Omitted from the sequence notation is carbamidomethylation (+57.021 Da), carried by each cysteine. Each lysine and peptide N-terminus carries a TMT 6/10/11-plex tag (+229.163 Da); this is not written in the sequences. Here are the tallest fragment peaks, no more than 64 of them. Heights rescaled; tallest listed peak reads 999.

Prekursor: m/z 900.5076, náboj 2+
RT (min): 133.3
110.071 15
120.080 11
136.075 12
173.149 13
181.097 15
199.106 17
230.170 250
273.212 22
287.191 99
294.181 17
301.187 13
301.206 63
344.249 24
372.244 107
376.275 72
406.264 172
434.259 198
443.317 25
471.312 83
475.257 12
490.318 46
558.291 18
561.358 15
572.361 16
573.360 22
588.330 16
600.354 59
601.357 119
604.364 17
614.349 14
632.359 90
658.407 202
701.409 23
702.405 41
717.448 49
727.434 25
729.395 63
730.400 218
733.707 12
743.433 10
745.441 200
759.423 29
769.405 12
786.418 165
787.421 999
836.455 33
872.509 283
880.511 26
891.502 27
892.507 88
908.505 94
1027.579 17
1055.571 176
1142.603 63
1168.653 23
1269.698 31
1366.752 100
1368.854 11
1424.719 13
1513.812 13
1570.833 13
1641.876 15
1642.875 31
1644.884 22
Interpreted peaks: {"120.080": "immonium F", "136.075": "immonium Y", "230.170": "tag ion", "287.191": "b1", "376.275": "y1", "406.264": "a2", "434.259": "b2", "475.257": "internal-PTIY", "490.318": "y2", "561.358": "y3", "604.364": "a4", "614.349": "b4-H2O", "632.359": "b4", "658.407": "y4", "717.448": "a5", "727.434": "b5-H2O", "745.441": "b5", "880.511": "a6", "891.502": "precursor-H2O^2", "892.507": "y6", "908.505": "b6", "1027.579": "a7", "1055.571": "b7", "1142.603": "b8", "1168.653": "y8", "1269.698": "y9", "1366.752": "y10", "1513.812": "y11"}
Peptide call: GFPTIYFSPANK
Confidence: 99%
Mods: only the fixed ones
Intensity explained: 45%
Bonds covered: 11 of 11
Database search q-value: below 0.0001
From protein: Protein disulfide-isomerase (PDIA3, A0ABI8ACP4)
Residues: 449-460
Measured neutral mass: 1799.001 Da
Residues the ladder does not order: none

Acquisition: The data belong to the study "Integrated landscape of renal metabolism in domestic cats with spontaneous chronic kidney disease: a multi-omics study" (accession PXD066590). Source organism: Felis catus. Experimental condition: material: kidney cortex. Digestion of the proteins employed trypsin. The experiment used Orbitrap Fusion Lumos as its mass spectrometer.